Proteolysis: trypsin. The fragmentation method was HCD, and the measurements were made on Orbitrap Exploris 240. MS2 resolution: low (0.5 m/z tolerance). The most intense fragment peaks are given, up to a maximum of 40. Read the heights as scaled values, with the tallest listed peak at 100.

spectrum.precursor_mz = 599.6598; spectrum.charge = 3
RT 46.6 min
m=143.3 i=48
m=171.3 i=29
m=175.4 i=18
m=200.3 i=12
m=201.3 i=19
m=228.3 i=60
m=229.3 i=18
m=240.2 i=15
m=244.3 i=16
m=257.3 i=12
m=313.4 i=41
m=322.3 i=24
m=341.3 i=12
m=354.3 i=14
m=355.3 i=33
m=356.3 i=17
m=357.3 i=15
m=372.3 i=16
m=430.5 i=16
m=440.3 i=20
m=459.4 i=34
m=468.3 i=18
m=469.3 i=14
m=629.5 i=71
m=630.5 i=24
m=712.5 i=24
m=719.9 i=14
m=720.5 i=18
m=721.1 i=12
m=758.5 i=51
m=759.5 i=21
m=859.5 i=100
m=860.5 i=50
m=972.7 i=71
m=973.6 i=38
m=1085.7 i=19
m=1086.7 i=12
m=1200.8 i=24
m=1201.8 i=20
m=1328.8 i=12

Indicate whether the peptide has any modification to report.
No, none to report.

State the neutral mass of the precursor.
(m/z − 1.00728) × 3 = 1795.958 Da.

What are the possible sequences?
LGGIQQDILTEGLHFR (99%)

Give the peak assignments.
859.5 = y7 | 972.7 = y8 | 629.5 = y5 | 228.3 = b3 | 758.5 = y6 | 860.5 = y7 isotope | 143.3 = a2 | 313.4 = a4 | 973.6 = y8 isotope | 459.4 = y3 | 171.3 = b2 | 1200.8 = y10 | 322.3 = y2 | 712.5 = b7 | 630.5 = y5 isotope | 759.5 = y6 isotope | 1201.8 = y10 isotope | 1085.7 = y9 | 175.4 = y1 | 430.5 = y7^2 | 341.3 = b4 | 1086.7 = y9 isotope | 200.3 = a3 | 1328.8 = y11